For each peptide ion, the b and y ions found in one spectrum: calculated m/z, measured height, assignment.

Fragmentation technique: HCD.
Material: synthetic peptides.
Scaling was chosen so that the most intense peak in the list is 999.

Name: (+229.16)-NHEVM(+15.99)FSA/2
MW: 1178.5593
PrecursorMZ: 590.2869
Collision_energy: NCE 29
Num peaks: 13
177.087 50 y2
324.155 50 y3
344.213 20 b1
355.195 290 b4++
428.713 999 b5++
471.191 40 y4
481.272 80 b2
502.247 200 b6++
545.763 130 b7++
610.315 160 b3
709.383 210 b4
856.418 80 b5
1003.487 10 b6

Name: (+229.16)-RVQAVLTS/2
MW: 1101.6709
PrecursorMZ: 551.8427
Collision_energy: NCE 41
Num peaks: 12
106.050 70 y1
207.098 360 y2
342.721 759 b4++
386.271 130 b1
392.256 999 b5++
448.798 549 b6++
485.340 210 b2
499.321 120 b7++
613.398 180 b3
684.435 659 b4
783.504 889 b5
896.588 210 b6

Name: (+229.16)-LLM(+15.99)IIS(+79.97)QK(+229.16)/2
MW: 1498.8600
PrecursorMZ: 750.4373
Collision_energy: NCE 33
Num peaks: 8
343.254 999 b1
376.276 500 y1
456.338 839 b2
504.334 849 y2
603.374 430 b3
671.333 180 y3
716.458 360 b4
829.542 240 b5

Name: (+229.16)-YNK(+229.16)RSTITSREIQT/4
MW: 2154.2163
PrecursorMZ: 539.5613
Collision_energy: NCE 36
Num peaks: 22
120.066 529 y1
248.124 118 y2
340.883 588 b4+++
369.894 176 b5+++
393.234 147 b1
403.577 235 b6+++
432.771 264 b3++
441.271 206 b7+++
474.954 147 b8+++
503.965 147 b9+++
507.276 59 b2
550.323 999 y12+++
588.337 88 y13+++
599.012 206 b11+++
636.707 617 b12+++
646.352 206 y5
679.393 382 b13+++
733.384 176 y6
824.981 88 y12++
834.432 294 y7
947.516 88 y8
1048.563 59 y9